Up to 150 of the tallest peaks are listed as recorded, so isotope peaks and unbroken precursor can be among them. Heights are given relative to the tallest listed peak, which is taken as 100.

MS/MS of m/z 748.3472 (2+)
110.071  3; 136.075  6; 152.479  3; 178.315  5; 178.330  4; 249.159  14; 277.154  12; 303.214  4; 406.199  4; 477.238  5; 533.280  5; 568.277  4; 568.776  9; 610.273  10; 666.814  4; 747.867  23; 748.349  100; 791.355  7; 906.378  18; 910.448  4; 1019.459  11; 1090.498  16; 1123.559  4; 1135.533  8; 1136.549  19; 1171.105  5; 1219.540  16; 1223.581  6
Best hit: YLEALDEEDDRK
Confidence: 0.99
Modifications: none; Calculated monoisotopic mass: 1494.6838 Da; Precursor error: -2.7 ppm; Intensity explained: 69%; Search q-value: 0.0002; Measured neutral mass: 1494.680 Da; Order taken from the database: E7-D10, R11-K12
Annotated peaks:
136.075  immonium Y
249.159  a2
277.154  b2
303.214  y2
406.199  b3
477.238  b4
610.273  y10++
666.814  y11++
748.349  p++
791.355  y6
906.378  y7
1019.459  y8
1090.498  y9
1219.540  y10

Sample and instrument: Organisms in this study: Yarrowia lipolytica and Rhodotorula toruloides. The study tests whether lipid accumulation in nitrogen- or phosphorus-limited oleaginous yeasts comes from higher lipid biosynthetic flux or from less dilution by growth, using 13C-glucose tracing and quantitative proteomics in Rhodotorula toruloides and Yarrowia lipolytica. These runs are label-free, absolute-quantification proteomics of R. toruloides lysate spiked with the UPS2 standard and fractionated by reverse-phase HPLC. Sample details: strain: IFO0880; material: cells; method: label-free data-dependent acquisition, Orbitrap Fusion Lumos. Enzyme: trypsin. The method of fragmentation was HCD.